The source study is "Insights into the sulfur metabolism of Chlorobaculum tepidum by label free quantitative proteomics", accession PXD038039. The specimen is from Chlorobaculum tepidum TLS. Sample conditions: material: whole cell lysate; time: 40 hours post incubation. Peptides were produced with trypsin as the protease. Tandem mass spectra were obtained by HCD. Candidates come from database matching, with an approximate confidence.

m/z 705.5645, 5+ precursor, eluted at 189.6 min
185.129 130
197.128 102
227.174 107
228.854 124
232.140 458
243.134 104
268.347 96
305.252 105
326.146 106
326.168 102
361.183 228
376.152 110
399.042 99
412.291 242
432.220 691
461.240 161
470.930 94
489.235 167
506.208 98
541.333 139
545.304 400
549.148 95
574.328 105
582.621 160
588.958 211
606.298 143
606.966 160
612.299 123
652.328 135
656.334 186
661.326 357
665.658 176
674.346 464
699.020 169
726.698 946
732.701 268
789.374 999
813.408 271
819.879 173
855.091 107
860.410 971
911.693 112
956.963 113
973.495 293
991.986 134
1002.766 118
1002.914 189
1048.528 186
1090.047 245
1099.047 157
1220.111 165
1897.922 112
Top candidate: ALKVEPAVYHMNEGHSAFLTLELLADELAEGR (firm)
Molecular formula: C157H247N41O49S
Intensity explained: 56%
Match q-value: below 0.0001
Protein's organism: Chlorobaculum tepidum
Observed mass: 3522.786 Da
Order not fixed by the main ion series: A1-L2, K3-V4, P6-A17, L21-E22, G31-R32
Marked peaks: 232.140: y2, 361.183: y3, 432.220: y4, 545.304: y5, 674.346: y6, 789.374: y7, 860.410: y8, 973.495: y9, 185.129: b2, 412.291: b4, 541.333: b5, 612.299: b17+++, 661.326: b18+++, 699.020: b19+++, 732.701: b20+++, 813.408: b22+++, 656.334: y6-H2O, 227.174: int(LL), 243.134: int(LE), 326.168: int(VEP)